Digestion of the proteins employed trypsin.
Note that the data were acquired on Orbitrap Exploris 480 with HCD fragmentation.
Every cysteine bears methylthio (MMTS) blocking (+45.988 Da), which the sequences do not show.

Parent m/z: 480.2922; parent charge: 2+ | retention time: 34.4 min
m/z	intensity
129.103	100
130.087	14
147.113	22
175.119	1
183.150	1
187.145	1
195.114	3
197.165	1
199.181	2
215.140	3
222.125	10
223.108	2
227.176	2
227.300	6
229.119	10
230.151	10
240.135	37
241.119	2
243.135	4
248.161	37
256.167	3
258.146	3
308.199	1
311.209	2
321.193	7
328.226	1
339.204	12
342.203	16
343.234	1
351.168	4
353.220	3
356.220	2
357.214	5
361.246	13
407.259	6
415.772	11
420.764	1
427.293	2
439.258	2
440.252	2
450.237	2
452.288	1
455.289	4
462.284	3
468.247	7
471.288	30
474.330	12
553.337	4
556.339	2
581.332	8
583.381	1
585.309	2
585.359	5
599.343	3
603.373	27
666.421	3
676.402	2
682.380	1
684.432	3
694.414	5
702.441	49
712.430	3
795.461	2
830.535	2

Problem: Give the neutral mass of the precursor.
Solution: Multiplying (m/z − 1.00728) by 2 gives a neutral mass of 958.570 Da.

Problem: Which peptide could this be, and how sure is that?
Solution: EKVELITK
Certainty: almost certain

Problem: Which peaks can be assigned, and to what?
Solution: 129.103 = y1-H2O, 130.087 = y1-NH3, 147.113 = y1, 187.145 = internal-IT-CO, 199.181 = internal-LI-CO, 215.140 = internal-IT, 227.176 = internal-LI, 229.119 = internal-VE, 230.151 = a2, 240.135 = b2-H2O, 241.119 = b2-NH3, 243.135 = internal-EL, 248.161 = y2, 258.146 = b2, 328.226 = internal-LIT, 339.204 = b3-H2O, 342.203 = internal-VEL, 343.234 = y3-H2O, 356.220 = internal-ELI, 357.214 = b3, 361.246 = y3, 407.259 = y7-NH3 2+, 415.772 = y7 2+, 455.289 = internal-VELI, 468.247 = b4-H2O, 471.288 = parent-H2O 2+, 474.330 = y4, 581.332 = b5-H2O, 585.359 = y5-H2O, 599.343 = b5, 603.373 = y5, 684.432 = y6-H2O, 694.414 = b6-H2O, 702.441 = y6, 712.430 = b6, 795.461 = b7-H2O, 830.535 = y7

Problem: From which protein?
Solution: 1,4-alpha-glucan branching enzyme (AT9943_LOCUS18239, A0A7G2F5C1), residues 689 to 696; number of other genes with the same peptide: 2.

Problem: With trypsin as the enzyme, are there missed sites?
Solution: Yes, 1; the enzyme did not cut after K2.